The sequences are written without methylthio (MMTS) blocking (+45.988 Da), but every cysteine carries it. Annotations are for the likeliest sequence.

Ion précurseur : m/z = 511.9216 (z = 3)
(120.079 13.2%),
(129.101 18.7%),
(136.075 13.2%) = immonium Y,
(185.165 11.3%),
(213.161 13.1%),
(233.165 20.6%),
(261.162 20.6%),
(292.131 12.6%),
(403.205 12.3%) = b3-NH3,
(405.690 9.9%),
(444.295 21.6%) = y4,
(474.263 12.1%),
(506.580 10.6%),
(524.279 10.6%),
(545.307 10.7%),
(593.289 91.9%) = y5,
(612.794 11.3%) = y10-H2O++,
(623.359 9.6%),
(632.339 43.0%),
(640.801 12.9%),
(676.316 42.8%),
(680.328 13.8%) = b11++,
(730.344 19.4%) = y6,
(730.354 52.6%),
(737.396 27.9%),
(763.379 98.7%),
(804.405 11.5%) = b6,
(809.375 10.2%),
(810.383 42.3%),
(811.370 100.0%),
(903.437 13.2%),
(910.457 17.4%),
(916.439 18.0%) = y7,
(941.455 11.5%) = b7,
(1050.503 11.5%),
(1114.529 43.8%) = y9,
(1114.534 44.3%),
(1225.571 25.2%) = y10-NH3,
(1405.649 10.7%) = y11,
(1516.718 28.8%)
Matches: {"KYQPTWHCIVGR": "99%"}
Modifications: only the fixed ones
Elemental formula: C69H104N20O16S2
Monoisotopic mass: 1532.7381 Da
Precursor mass error: +3.2 ppm
Bond coverage: 7 of 11
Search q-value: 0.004
From protein: Dynein light chain (Tb11.0845, Q4FKD8)
Protein's organism: Trypanosoma brucei

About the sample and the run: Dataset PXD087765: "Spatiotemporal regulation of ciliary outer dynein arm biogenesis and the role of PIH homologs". Species sampled: Trypanosoma brucei. The sample: genotype: PIH1D1 RNAi knockdown. Proteolytic enzyme: trypsin. What were the spectra measured on? TripleTOF 5600.